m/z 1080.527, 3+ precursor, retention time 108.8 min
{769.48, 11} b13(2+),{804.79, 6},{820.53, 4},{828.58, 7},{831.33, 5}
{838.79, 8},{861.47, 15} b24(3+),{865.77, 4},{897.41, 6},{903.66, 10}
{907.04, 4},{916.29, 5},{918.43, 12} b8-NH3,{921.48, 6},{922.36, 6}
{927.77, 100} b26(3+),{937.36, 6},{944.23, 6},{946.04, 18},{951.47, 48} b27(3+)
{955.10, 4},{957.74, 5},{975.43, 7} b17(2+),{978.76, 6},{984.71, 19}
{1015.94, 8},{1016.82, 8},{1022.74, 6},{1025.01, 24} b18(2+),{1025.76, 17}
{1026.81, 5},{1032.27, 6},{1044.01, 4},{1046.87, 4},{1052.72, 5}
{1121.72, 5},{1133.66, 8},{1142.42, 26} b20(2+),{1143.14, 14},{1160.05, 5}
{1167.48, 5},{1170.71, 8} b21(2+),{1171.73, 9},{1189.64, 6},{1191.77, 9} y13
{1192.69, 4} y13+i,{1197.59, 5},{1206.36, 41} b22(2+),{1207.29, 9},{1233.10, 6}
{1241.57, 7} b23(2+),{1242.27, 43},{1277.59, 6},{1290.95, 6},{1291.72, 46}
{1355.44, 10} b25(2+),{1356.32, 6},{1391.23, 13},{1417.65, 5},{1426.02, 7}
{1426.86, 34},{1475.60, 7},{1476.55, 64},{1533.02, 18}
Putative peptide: DFFNGKEPC[+57.0215]KSINPDEAVAYGAAVQAAVLTG, 0.90
Modified residues: carbamidomethylation on C9
Molecular formula: C143H219N37O47S
Matched intensity: 38%
Cleavages seen: 11 of 30
Organism: Schizosaccharomyces pombe
Precursor neutral mass: 3238.559 Da

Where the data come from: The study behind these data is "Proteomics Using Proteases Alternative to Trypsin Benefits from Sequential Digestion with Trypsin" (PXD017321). The specimen is from Schizosaccharomyces pombe OY26. Conditions of this sample: strain: oy26; material: whole cell lysate; extract: in-gel digest with AspN. The peptides come from proteins digested with Asp-N. MS/MS on LTQ Orbitrap Elite, fragmentation by CID. Fragments were measured at unit resolution, so match them within 0.5 m/z.